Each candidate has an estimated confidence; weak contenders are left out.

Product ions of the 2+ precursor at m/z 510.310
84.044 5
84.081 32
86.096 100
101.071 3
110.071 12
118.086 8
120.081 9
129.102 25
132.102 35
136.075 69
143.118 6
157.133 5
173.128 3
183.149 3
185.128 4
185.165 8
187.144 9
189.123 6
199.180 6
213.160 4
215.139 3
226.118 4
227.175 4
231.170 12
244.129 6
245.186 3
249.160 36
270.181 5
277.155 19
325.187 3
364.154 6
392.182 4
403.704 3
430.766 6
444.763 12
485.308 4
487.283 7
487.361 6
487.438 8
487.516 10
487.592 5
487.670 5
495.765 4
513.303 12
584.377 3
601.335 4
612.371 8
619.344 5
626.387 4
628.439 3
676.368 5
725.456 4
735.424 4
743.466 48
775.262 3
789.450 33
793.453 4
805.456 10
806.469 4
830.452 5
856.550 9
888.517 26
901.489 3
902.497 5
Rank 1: YLDKVGLVL - confident, 99%
Modifications: none
Bonds covered: 7 of 8
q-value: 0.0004
Order taken from the database: K4-V5
Fragment matches: 84.081 = Imm-K-NH3 | 86.096 = Imm-L/I | 132.102 = y1 | 136.075 = Imm-Y | 213.160 = y2-H2O | 231.170 = y2 | 244.129 = int. DK | 249.160 = a2 | 270.181 = int. VGL | 277.155 = b2 | 392.182 = b3 | 444.763 = b8++ | 601.335 = b5-H2O | 619.344 = b5 | 628.439 = y6 | 676.368 = b6 | 725.456 = y7-H2O | 743.466 = y7 | 789.450 = b7 | 856.550 = y8 | 888.517 = b8

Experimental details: This sample is of Homo sapiens origin. Recorded for this sample: run type: fraction series; strain: SK-N-MC expressing HLA-A*02:01; material: cells; health: Ewing sarcoma; treatment: interferon gamma; dose: 100 IU/mL; time: 24 h; extract: HLA class I peptides (bb7.2 immunoprecipitation); fraction: 7. Protease: none. Instrument: Orbitrap Fusion; fragmentation: HCD.